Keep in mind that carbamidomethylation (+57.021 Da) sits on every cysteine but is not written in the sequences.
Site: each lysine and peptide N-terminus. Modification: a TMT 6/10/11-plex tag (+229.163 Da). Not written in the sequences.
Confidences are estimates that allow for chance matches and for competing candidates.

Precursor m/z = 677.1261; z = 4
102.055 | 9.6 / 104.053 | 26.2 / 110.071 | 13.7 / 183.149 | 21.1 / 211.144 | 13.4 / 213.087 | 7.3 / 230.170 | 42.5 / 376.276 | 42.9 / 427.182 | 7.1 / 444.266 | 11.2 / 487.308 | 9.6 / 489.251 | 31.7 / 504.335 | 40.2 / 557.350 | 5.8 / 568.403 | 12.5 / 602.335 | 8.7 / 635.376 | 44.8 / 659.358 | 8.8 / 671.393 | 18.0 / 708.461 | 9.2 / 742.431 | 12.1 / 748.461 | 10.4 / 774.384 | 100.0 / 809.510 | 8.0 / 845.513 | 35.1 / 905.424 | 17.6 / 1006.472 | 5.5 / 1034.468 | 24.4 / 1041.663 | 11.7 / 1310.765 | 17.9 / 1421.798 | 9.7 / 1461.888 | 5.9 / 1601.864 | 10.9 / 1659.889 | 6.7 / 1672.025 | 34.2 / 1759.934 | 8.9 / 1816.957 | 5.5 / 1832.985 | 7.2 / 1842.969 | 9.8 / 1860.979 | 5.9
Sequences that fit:
- SGDLGDMEPLKGTTPLMQK, confident, 99%
Elemental formula: C109[13C]12H204N25[15N]3O36S2
Precursor mass error: +0.2 ppm
Matched intensity: 80%
Protein: Isoform 1AC of Catenin delta-1 (CTNND1, O60716-3)
Organism: Homo sapiens
Residues whose order the peaks leave open: S1-D3, P9-L10, G12-T13
Peak labels:
| m/z | ion |
|---|---|
| 376.276 | y1 +K |
| 504.335 | y2 +Q |
| 635.376 | y3 +M |
| 748.461 | y4 +L |
| 845.513 | y5 +P |
| 1461.888 | y9 |
| 1672.025 | y11 +PL |
| 489.251 | b3 +SGD |
| 602.335 | b4 +L |
| 659.358 | b5 +G |
| 774.384 | b6 +D |
| 905.424 | b7 +M |
| 1034.468 | b8 +E |
| 1601.864 | b11 +PLK |
| 1759.934 | b13 +GT |
| 1860.979 | b14 +T |
| 487.308 | y2-NH3 |
| 1842.969 | b14-H2O |
| 1006.472 | a8 |
| 1832.985 | a14 |
| 183.149 | int. PL-CO |
| 211.144 | int. PL |
| 568.403 | int. PLK |
| 102.055 | imm. E |
| 104.053 | imm. M |
| 230.170 | cleaved tag |

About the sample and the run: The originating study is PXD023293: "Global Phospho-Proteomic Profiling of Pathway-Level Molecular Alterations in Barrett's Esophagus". Origin (species): Homo sapiens. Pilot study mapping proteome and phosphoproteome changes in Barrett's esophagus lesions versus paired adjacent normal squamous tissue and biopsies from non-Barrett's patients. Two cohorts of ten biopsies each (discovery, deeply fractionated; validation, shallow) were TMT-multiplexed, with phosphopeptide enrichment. The sample: material: esophageal biopsy; multiplexed: Barrett's esophagus, paired adjacent normal and non-Barrett's control biopsies. Proteins were cut into peptides with trypsin. MS used: Q Exactive HF-X. Charge deconvolution was applied to those fragments whose charge was readable.